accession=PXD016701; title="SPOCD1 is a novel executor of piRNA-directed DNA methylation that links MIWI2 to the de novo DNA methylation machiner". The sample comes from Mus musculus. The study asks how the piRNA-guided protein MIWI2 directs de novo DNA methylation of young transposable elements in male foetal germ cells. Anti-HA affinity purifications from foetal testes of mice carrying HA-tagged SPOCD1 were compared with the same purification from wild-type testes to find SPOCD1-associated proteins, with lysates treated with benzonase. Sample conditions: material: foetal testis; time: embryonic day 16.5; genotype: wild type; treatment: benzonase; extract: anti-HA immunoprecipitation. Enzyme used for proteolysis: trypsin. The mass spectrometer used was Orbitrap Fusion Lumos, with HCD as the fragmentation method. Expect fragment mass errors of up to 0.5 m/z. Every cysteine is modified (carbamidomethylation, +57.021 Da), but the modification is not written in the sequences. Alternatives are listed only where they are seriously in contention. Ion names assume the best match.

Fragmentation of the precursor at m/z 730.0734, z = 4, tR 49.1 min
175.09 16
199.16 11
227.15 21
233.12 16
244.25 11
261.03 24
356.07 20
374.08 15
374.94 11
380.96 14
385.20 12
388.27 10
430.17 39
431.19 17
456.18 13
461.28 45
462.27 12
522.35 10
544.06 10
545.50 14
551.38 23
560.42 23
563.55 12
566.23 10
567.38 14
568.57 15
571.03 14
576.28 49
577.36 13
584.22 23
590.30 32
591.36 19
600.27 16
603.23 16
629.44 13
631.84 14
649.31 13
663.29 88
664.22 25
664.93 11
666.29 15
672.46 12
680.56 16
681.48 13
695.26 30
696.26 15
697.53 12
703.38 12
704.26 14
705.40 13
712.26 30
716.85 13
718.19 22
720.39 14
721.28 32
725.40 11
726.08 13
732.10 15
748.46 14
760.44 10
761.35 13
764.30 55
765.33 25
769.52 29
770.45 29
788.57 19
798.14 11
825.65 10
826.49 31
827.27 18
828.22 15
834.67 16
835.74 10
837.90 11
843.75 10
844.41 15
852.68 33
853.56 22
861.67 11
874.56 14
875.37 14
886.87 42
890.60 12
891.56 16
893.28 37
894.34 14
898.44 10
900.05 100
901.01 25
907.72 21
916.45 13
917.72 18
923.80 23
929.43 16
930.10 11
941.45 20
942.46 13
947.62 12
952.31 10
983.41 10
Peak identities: 175.09: y1, 461.28: y4, 576.28: y5, 663.29: y6, 764.30: y7, 893.28: y8, 261.03: b2, 900.05: b15^2, 826.49: b14-H2O^2, 462.27: y4 iso1, 577.36: y5 iso1, 664.22: y6 iso1, 765.33: y7 iso1, 894.34: y8 iso1
First choice: MEEDLRESNPPKNEEPEETSDSAQR [99%]
PTMs: none | Molecular formula: C116H185N35O51S | Precursor error: -1.2 ppm | Intensity explained: 28% | Backbone bonds with an ion: 8 of 24 | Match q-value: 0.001 | Taxon: Mus musculus | Precursor neutral mass: 2916.264 Da